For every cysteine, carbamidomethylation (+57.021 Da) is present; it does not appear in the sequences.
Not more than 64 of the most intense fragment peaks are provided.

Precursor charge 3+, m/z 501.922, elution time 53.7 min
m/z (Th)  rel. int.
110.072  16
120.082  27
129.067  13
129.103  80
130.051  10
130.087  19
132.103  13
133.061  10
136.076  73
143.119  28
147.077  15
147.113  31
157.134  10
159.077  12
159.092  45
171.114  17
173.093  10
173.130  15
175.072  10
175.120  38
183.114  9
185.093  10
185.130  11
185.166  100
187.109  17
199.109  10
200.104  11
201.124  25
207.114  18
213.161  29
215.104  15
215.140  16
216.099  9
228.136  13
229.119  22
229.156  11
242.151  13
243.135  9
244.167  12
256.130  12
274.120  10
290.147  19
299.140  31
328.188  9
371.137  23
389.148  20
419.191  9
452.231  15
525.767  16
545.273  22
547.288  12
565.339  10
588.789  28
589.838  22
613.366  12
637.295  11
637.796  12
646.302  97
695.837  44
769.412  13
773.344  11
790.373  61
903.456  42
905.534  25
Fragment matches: 175.120 -> y1 +R, 290.147 -> y2 +D, 419.191 -> y3 +E, 547.288 -> y4 +K, 790.373 -> y6 +NE, 903.456 -> y7 +I, 452.231 -> y7(2+), 545.273 -> y8(2+) +W, 588.789 -> y9(2+) +S, 646.302 -> y10(2+) +D, 695.837 -> y11(2+) +V, 213.161 -> b2 +IV, 328.188 -> b3 +D, 773.344 -> y6-NH3, 637.295 -> y10-H2O(2+), 185.166 -> a2, 187.109 -> internal-VD-CO, 215.104 -> internal-VD, 228.136 -> internal-IN, 274.120 -> internal-SW, 371.137 -> internal-DSW-H2O, 389.148 -> internal-DSW, 159.092 -> immonium W, 637.796 -> y10-H2O(2+) iso1
Candidate: IVDSWINEKEDR, very high
PTMs: none | Chemical formula: C65H102N18O23 | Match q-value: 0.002 | Precursor neutral mass: 1502.744 Da | Residues the ladder does not order: N7-E8

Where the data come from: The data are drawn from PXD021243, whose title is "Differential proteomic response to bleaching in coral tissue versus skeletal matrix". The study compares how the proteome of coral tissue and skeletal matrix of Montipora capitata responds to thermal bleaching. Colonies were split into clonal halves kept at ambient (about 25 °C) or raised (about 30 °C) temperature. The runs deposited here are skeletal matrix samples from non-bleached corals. Sample details: organism: Montipora capitata; material: skeletal matrix; treatment: non-bleached. The peptides come from proteins digested with trypsin. Data were collected with HCD fragmentation on Q Exactive.